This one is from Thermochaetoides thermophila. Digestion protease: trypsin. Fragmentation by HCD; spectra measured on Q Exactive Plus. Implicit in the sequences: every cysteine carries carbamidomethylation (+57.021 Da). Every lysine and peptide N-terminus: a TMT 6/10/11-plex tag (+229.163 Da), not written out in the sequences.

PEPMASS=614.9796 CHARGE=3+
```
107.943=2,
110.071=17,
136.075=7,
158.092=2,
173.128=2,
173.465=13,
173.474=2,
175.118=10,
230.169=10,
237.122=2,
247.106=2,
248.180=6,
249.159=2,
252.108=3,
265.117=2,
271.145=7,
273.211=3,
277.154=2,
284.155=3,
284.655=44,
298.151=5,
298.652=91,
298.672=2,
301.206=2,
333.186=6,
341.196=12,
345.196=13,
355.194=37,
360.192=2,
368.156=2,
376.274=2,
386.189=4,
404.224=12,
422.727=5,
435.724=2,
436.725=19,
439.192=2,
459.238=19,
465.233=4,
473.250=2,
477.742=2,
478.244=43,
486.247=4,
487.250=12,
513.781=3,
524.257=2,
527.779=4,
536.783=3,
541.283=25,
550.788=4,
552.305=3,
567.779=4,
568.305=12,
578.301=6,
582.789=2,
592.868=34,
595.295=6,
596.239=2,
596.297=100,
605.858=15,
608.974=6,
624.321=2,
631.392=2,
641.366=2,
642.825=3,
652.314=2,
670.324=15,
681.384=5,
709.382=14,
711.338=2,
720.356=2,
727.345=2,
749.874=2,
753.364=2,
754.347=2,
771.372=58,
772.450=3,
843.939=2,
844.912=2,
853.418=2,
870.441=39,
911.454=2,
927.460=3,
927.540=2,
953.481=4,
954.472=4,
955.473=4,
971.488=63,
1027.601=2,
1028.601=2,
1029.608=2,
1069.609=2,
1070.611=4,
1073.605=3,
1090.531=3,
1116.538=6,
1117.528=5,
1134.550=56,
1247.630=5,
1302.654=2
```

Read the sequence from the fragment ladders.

Precursor neutral mass is 1841.917 Da (m/z 614.9796, charge state 3+).

The y-ion series, read from the C-terminus, with a start of 19.018 (water plus a proton):
y1 175.118: +156.100 = R
y3 333.186: +158.068 = a gap that fits A + S, or G + T (order open)
y4 404.224: +71.038 = A
y5 541.283: +137.059 = H
y6 670.324: +129.041 = E
y7 771.372: +101.048 = T
y8 870.441: +99.069 = V
y9 971.488: +101.047 = T
y10 1134.550: +163.062 = Y
y11 1247.630: +113.080 = L/I
Step from the last y ion to MH+: 595.29 = a gap (residues unknown)

b ions read from the N-terminal end; the starting point is a proton (1.007):
b1 345.196: +344.189 = tentatively D, after taking off the terminal +229.16
b? 459.238: +114.042 = tentatively N, or G + G
b? 596.297: +137.059 = H
b? 709.382: +113.085 = L/I
b? 1302.654: +593.272 = a gap (residues unknown)

Reading, N- to C-terminus: <gap 344.189><gap 114.042>HLYTVTEHA<gap 158.068>R (unresolved stretches are given as masses). Each L may be isoleucine.

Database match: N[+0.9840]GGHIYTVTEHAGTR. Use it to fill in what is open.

The gap of 344.189 is [+229.1629]-N[+0.9840], calculated 344.190.
The gap of 114.042 is GG, calculated 114.043.
The gap of 158.068 is GT, calculated 158.069.
Its calculated mass is 1841.922 Da, and the precursor gives 1841.917.

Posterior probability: 99%
Peak assignments: imm(H) (110.071), imm(Y) (136.075), y1-NH3 (158.092), y1 (175.118), intact tag (230.169), internal YT-CO (237.122), internal YT-H2O (247.106), internal IY-CO (249.159), internal GGH (252.108), internal YT (265.117), y5(2+) (271.145), internal IY (277.154), b4(2+) (298.652), y3 (333.186), b1 (345.196), b5(2+) (355.194), internal TEH (368.156), y7(2+) (386.189), y4 (404.224), y8(2+) (435.724), b6(2+) (436.725), internal TEHA (439.192), b3 (459.238), internal YTVT (465.233), b7-H2O(2+) (478.244), y9(2+) (486.247), b7(2+) (487.250), y5-NH3 (524.257), b8-H2O(2+) (527.779), b8(2+) (536.783), y5 (541.283), y10(2+) (567.779), a4 (568.305), b9-H2O(2+) (578.301), b4 (596.297), precursor-H2O(3+) (608.974), y11(2+) (624.321), b10-H2O(2+) (642.825), y6-H2O (652.314), y6 (670.324), a5 (681.384), b5 (709.382), b11(2+) (720.356), y14(2+) (749.874), y7-H2O (753.364), y7-NH3 (754.347), y7 (771.372), y8-NH3 (853.418), y8 (870.441), y9-H2O (953.481), b7-H2O (955.473), y9 (971.488), y10-H2O (1116.538), y10-NH3 (1117.528), y10 (1134.550), y11 (1247.630), b10 (1302.654)